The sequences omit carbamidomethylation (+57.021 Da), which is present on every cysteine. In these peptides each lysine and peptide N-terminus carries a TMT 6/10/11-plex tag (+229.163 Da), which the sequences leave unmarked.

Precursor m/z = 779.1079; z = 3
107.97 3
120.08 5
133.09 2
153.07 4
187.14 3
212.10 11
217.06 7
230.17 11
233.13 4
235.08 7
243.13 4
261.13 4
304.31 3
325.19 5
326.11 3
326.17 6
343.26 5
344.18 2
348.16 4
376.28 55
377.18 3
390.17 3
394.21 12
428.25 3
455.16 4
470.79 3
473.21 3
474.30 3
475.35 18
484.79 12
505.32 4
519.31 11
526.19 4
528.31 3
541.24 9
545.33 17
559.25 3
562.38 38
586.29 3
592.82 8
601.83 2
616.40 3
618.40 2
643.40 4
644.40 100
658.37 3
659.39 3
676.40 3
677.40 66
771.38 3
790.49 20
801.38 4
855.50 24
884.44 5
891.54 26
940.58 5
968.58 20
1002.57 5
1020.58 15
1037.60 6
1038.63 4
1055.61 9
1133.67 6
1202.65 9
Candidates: {"LMAVPNLSM(+15.99)LETIDSVK": "confident"}
Chemical formula: C97[13C]8H181N21[15N]2O31S2
Theoretical neutral mass: 2334.2944 Da
Matched intensity: 79%
Protein's organism: Rattus norvegicus
Observed mass: 2334.302 Da
Residues whose order the peaks leave open: P5-N6
Peaks accounted for:
107.97 3 unknown
120.08 5 unknown
133.09 2 unknown
153.07 4 unknown
187.14 3 unknown
212.10 11 PN internal
217.06 7 SM(+15.99)-H2O internal
230.17 11 intact tag
233.13 4 M(+15.99)L-CO internal
235.08 7 SM(+15.99) internal
243.13 4 LE internal
261.13 4 M(+15.99)L internal
304.31 3 unknown
325.19 5 PNL internal
326.11 3 unknown
326.17 6 LET-H2O internal
343.26 5 b1
344.18 2 LET internal
348.16 4 LSM(+15.99) internal
376.28 55 y1
377.18 3 unknown
390.17 3 M(+15.99)LE internal
394.21 12 unknown
428.25 3 unknown
455.16 4 unknown
470.79 3 unknown
473.21 3 unknown
474.30 3 b2
475.35 18 y2
484.79 12 unknown
505.32 4 unknown
519.31 11 unknown
526.19 4 unknown
528.31 3 unknown
541.24 9 unknown
545.33 17 b3
559.25 3 PNLSM(+15.99) internal
562.38 38 y3
586.29 3 unknown
592.82 8 unknown
601.83 2 unknown
616.40 3 a4
618.40 2 unknown
643.40 4 unknown
644.40 100 b4
658.37 3 unknown
659.39 3 y4-H2O
676.40 3 unknown
677.40 66 y4
771.38 3 unknown
790.49 20 y5
801.38 4 unknown
855.50 24 b6
884.44 5 unknown
891.54 26 y6
940.58 5 a7
968.58 20 b7
1002.57 5 y7-H2O
1020.58 15 y7
1037.60 6 b8-H2O
1038.63 4 unknown
1055.61 9 b8
1133.67 6 y8
1202.65 9 b9

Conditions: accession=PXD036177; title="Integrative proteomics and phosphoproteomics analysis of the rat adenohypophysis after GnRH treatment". This one is from Rattus norvegicus. Digestion enzyme: trypsin. Fragmentation was carried out by HCD, with Q Exactive HF as the instrument.